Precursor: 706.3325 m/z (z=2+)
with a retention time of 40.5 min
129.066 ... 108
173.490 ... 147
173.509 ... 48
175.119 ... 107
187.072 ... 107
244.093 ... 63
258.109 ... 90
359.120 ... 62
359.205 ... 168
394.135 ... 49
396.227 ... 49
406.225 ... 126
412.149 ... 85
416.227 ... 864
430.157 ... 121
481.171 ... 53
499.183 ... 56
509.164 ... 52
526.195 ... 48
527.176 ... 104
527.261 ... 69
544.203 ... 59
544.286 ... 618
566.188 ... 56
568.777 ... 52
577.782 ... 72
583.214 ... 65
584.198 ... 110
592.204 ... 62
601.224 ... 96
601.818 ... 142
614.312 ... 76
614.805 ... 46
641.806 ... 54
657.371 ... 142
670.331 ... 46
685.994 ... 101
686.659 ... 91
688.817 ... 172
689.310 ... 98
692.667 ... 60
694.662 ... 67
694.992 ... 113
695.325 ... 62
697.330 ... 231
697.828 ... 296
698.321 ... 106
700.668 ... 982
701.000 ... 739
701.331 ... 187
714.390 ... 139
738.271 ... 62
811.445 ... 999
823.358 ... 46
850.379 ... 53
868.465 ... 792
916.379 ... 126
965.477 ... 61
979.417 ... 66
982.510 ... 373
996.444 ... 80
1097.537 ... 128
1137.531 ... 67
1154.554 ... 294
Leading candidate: AGEGDNGPGLQGPSR
ID confidence: confident, 99%
Molecular formula: C56H90N20O23 | Mass error: +1.2 ppm | Share of listed intensity explained: 65% | Bond coverage: 12 of 14 | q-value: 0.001 | Species: Homo sapiens | Order taken from the database: A1-G2, P13-S14
What each peak is:
175.119  y_1+
359.205  y_3+
416.227  y_4+
544.286  y_5+
657.371  y_6+
714.390  y_7+
811.445  y_8+
406.225  y_8++
868.465  y_9+
982.510  y_10+
1097.537  y_11+
1154.554  y_12+
577.782  y_12++
129.066  b_2+
258.109  b_3+
430.157  b_5+
544.203  b_6+
601.224  b_7+
996.444  b_11+
527.261  y_5-NH3+
965.477  y_10-NH3+
1137.531  y_12-NH3+
568.777  y_12-H2O++
412.149  b_5-H2O+
526.195  b_6-H2O+
527.176  b_6-NH3+
583.214  b_7-H2O+
584.198  b_7-NH3+
738.271  b_9-NH3+
850.379  b_10-H2O+
979.417  b_11-NH3+
697.330  parent-H2O++
697.828  parent-NH3++
187.072  internal-GE
244.093  internal-GEG
359.120  internal-GEGD
396.227  internal-PGLQ

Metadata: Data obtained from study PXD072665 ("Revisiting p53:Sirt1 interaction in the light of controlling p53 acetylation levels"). This one is from Homo sapiens. Sample conditions: material: recombinant acetylated p53 with Sirt1; genotype: p53 wild type (tetrameric), acetylated by p300; treatment: Sirt1 deacetylation with NAD+; time: 0 min after Sirt1 addition; extract: ArgC digest. Fragmentation was done with HCD.